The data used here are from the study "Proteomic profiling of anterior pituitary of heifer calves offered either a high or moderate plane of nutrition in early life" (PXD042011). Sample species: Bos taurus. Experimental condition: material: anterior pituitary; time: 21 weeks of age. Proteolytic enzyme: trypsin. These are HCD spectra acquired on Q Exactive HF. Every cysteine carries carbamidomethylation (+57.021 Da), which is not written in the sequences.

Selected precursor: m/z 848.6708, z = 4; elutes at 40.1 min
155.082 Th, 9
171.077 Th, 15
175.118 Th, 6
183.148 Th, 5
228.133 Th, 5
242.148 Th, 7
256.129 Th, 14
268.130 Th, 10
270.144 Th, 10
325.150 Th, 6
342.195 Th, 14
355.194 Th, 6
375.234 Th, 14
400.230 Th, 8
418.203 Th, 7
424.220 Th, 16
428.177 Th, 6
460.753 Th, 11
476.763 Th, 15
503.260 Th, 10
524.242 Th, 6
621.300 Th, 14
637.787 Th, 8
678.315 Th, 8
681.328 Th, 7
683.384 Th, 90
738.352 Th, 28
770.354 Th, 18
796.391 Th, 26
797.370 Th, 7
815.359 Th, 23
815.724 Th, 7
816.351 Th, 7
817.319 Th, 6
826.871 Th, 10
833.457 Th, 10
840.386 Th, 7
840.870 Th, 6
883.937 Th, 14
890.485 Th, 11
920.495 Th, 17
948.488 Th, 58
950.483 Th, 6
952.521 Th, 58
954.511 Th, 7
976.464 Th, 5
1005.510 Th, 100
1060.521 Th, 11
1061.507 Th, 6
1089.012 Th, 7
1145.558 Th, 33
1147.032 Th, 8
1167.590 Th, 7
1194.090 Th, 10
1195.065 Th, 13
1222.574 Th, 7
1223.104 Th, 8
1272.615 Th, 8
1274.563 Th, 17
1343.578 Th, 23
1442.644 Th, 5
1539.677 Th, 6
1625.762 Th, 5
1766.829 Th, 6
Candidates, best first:
- DGPRGPTGPIGPP(ox)GPAGQP(ox)GDKGESGAP(ox)GVP(ox)GIAGPR (very low)
Annotated peaks:
155.082,internal GP
171.077,internal P(ox)G
175.118,y1
242.148,internal GIA
256.129,internal GPT
268.130,internal GPP(ox)
270.144,internal P(ox)GV
325.150,internal GPP(ox)G
342.195,y7²⁺
400.230,y4
418.203,b9²⁺
476.763,y10²⁺
503.260,b11²⁺
524.242,internal P(ox)GPAGQ
681.328,b7
683.384,y7
738.352,b8
796.391,y26³⁺
883.937,y19²⁺
920.495,a10
948.488,b10
952.521,y10
976.464,y21²⁺
1005.510,b11
1060.521,y23²⁺
1145.558,y25²⁺
1194.090,y26²⁺
1272.615,b14